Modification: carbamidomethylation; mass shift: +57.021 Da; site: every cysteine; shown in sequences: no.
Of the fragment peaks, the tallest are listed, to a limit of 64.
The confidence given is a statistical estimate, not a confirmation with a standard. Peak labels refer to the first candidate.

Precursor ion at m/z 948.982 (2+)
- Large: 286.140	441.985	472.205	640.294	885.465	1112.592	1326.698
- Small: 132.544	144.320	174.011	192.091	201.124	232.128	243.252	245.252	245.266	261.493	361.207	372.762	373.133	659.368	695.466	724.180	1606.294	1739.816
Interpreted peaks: a2 201.12, b3 286.14, y3 361.21, internal-EGAD 373.13, b5 472.21, internal-PEANID 640.29, y6 659.37, y8 885.47, y10 1112.59, y12 1326.70
ID: VEGADVDVNLPEANIDVK (0.90)
Modifications: none; Monoisotopic mass: 1895.9476 Da; Bonds covered: 7 of 17; From protein: AHNAK nucleoprotein (AHNAK, A0A671VWS5); Taxon: Sparus aurata; Observed mass: 1895.949 Da; Stretches of unproven order: V1-G3, A4-D5, D7-V8, N9-L10, P11-E12, A13-I15, D16-K18

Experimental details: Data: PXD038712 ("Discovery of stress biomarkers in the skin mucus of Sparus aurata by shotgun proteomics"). Organism: Sparus aurata. Sample conditions: material: skin mucus; treatment: hypoxia. The proteins were cleaved with trypsin. Spectra were acquired on Q Exactive.